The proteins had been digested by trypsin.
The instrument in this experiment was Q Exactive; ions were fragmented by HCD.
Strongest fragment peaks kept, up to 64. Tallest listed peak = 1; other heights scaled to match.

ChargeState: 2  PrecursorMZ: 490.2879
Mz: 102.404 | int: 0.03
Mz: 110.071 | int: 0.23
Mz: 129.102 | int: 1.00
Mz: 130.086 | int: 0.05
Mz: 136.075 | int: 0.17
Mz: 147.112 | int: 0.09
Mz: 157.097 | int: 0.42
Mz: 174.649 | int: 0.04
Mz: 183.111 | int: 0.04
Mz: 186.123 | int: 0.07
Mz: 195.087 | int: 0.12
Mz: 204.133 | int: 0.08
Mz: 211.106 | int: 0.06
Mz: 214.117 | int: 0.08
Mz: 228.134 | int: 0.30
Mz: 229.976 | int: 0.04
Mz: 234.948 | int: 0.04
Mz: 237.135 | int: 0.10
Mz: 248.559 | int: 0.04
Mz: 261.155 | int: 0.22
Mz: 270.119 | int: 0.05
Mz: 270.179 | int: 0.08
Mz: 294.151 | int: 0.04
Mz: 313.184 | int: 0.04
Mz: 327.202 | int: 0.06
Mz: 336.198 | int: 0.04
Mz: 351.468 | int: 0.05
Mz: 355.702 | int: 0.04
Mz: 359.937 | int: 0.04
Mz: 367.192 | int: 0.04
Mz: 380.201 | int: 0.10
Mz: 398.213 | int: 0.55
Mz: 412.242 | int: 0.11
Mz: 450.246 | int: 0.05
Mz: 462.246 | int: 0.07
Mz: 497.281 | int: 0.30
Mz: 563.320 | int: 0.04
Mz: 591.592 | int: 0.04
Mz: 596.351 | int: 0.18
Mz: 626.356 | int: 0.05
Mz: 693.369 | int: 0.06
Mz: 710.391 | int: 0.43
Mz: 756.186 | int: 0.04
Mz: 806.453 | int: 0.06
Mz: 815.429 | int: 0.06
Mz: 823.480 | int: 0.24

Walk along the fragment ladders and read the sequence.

Taking the precursor at m/z 490.2879 with its charge of 2+, we get a neutral mass of 978.561 Da.

y ladder from the C-terminus, baseline water + proton = 19.018:
y1 147.112: +128.094 = K
y2 204.133: +57.021 = G
y3 261.155: +57.022 = G
y4 398.213: +137.058 = H
y5 497.281: +99.068 = V
y6 596.351: +99.070 = V
y7 710.391: +114.040 = N
y8 823.480: +113.089 = L/I
Interval from the last y ion to the full peptide (MH+): 156.09 = a gap, perhaps R, or G + V

With a proton (1.007) as the starting point, the b ladder from the N-terminus reads:
b ion 157.097: +156.090 = a gap, perhaps R, or G + V
b ion 270.179: +113.082 = L/I

So far the sequence reads [gap 156.090]LNVVHGGK, with masses in place of the unread parts. I and L are not distinguished.

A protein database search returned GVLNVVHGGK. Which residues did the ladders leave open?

156.090: GV, 156.090 by calculation
Whole peptide: calculated 978.561 Da, measured 978.561.

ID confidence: 99%
Assigned peaks: 110.071 immonium H, 129.102 a2+, 130.086 y1-NH3+, 147.112 y1+, 157.097 b2+, 186.123 y2-H2O+, 195.087 int HG, 204.133 y2+, 214.117 int NV, 228.134 int LN, 237.135 int VH, 261.155 y3+, 270.179 b3+, 313.184 int NVV, 327.202 int VLN, 355.702 y7++, 367.192 b4-NH3+, 380.201 y4-H2O+, 398.213 y4+, 412.242 y8++, 450.246 int NVVH, 497.281 y5+, 596.351 y6+, 693.369 y7-NH3+, 710.391 y7+, 806.453 y8-NH3+, 823.480 y8+